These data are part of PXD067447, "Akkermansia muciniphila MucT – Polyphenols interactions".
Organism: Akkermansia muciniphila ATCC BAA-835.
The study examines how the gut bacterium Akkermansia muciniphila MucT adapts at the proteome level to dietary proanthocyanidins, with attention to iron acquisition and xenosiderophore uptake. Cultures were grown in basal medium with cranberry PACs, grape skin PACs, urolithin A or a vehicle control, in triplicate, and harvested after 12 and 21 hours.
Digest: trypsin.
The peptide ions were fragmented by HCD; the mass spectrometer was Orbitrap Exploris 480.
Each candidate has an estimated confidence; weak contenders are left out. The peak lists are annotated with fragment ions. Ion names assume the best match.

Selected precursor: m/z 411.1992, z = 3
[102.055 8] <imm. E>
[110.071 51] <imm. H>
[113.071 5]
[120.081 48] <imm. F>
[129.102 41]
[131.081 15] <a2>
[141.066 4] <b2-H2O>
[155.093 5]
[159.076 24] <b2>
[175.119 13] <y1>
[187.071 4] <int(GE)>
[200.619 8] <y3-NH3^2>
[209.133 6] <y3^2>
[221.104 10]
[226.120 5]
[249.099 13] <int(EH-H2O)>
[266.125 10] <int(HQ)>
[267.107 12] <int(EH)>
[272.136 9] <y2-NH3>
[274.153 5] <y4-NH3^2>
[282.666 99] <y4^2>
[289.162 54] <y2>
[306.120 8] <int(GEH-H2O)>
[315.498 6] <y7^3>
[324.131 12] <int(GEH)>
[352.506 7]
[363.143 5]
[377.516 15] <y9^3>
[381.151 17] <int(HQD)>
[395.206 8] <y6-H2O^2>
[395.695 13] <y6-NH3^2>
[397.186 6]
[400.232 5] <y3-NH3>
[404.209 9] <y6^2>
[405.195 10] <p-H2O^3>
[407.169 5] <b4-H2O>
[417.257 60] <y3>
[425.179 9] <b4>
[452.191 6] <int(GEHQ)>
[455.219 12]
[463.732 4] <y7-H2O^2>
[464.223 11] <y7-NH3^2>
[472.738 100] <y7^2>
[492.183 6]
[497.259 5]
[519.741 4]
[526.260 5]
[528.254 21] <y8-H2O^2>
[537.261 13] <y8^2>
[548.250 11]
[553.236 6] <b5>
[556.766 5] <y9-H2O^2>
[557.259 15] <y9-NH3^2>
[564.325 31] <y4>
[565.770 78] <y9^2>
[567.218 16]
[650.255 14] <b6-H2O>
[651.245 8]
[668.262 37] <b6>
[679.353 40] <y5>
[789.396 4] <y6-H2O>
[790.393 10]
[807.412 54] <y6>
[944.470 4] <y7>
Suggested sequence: TGEHQDFKNR (secure)
Mods: none | Precursor error: +1.3 ppm | Backbone bonds with an ion: 9 of 9 | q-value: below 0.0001 | Precursor neutral mass: 1230.576 Da | Order not fixed by the main ion series: none